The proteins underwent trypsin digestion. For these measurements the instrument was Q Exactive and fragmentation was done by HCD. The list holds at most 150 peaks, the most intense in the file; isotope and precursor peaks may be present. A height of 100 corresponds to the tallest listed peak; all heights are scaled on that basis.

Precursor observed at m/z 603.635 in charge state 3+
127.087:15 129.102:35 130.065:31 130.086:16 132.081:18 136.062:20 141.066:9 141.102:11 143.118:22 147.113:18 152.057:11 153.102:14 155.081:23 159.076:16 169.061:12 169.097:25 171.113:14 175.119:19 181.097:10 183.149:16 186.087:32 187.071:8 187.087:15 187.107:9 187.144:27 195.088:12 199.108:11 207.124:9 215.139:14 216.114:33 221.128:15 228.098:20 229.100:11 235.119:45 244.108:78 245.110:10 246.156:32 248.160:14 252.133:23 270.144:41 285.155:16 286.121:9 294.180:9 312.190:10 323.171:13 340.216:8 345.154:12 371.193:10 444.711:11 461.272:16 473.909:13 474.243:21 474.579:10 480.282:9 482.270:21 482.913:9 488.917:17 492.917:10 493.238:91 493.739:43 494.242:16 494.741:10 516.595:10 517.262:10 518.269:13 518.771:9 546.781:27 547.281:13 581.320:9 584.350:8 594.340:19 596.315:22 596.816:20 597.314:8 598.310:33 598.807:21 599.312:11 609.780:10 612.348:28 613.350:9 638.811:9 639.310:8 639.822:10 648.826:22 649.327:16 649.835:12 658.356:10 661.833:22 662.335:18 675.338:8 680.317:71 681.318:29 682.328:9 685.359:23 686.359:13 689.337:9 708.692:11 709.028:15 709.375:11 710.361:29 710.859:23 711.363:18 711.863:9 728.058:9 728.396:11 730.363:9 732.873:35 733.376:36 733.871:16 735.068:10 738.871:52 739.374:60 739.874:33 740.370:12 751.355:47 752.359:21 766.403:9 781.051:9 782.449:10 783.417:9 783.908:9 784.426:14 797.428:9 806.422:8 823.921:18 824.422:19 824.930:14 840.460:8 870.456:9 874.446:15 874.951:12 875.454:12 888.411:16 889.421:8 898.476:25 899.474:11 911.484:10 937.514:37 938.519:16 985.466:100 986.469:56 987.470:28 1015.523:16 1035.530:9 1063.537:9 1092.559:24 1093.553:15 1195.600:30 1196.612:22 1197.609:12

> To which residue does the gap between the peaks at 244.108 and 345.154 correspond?
Taking the difference yields 101.046, in agreement with threonine (T), residue mass 101.048.

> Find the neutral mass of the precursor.
It is 1807.883 Da, since (m/z − 1.00728) × 3 gives that value.

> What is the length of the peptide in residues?
A total of 16 residues.

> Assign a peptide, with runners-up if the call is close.
1. GWTPATPIPHAPNYMR 0.99

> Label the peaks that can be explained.
175.119 (y(1)); 216.114 (a(2)); 244.108 (b(2)); 245.110 (b(2) M+1); 252.133 (int(TPA-H2O)); 270.144 (int(TPA)); 294.180 (int(TPI-H2O)); 312.190 (int(TPI)); 345.154 (b(3)); 371.193 (int(TPAT)); 444.711 (y(7)^2); 480.282 (int(PATPI)); 488.917 (y(13)^3); 493.238 (y(8)^2); 493.739 (y(8)^2 M+1); 494.242 (y(8)^2 M+2); 494.741 (y(8)^2 M+3); 598.310 (y(10)^2); 598.807 (y(10)^2 M+1); 599.312 (y(10)^2 M+2); 639.822 (y(11)-H2O^2); 648.826 (y(11)^2); 649.327 (y(11)^2 M+1); 661.833 (b(13)-H2O^2); 662.335 (b(13)-H2O^2 M+1); 675.338 (y(12)-H2O^2); 680.317 (y(5)); 681.318 (y(5) M+1); 732.873 (y(13)^2); 733.376 (y(13)^2 M+1); 751.355 (y(6)); 752.359 (y(6) M+1); 806.422 (b(8)-H2O); 888.411 (y(7)); 889.421 (y(7) M+1); 985.466 (y(8)); 986.469 (y(8) M+1); 987.470 (y(8) M+2); 1195.600 (y(10)); 1196.612 (y(10) M+1); 1197.609 (y(10) M+2)